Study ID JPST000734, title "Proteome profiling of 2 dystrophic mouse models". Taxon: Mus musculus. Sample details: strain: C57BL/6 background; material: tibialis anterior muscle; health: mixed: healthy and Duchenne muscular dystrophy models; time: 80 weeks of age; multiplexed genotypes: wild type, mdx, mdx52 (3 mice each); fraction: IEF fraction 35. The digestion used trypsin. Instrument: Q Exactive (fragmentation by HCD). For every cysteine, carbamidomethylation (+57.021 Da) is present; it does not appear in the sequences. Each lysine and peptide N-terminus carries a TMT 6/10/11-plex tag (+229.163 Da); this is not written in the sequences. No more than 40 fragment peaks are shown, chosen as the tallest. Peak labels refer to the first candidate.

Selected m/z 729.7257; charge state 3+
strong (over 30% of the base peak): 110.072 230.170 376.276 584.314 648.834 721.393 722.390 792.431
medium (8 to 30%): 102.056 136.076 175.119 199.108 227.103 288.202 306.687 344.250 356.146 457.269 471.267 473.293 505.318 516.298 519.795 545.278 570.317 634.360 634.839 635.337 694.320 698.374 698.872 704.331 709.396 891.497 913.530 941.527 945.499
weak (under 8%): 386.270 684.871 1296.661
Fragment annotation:
- y1 +K, 376.276
- y2 +E, 505.318
- y3 +E, 634.360
- y4 +S, 721.393
- y5 +A, 792.431
- y6 +V, 891.497
- b1 +R, 386.270
- b3++ +PE, 306.687
- b6 +VTE, 941.527
- b6++, 471.267
- b7++ +P, 519.795
- b8++ +E, 584.314
- b9 +E, 1296.661
- b9++, 648.834
- b10++ +V, 698.374
- a6, 913.530
- internal PE-CO, 199.108
- internal PE, 227.103
- internal EPE, 356.146
- imm(E), 102.056
- whole tag, 230.170
- b10++ iso1, 698.872
Peptide: RPEVTEPEEVASEEK (prob. 0.99)
Elemental formula: C88[13C]8H157N21[15N]2O34
Theoretical neutral mass: 2186.1472 Da
Precursor mass error: +3.7 ppm
Intensity explained: 66%
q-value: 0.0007
Species: Mus musculus
Observed mass: 2186.155 Da
Residues whose order the peaks leave open: P2-E3, V4-E6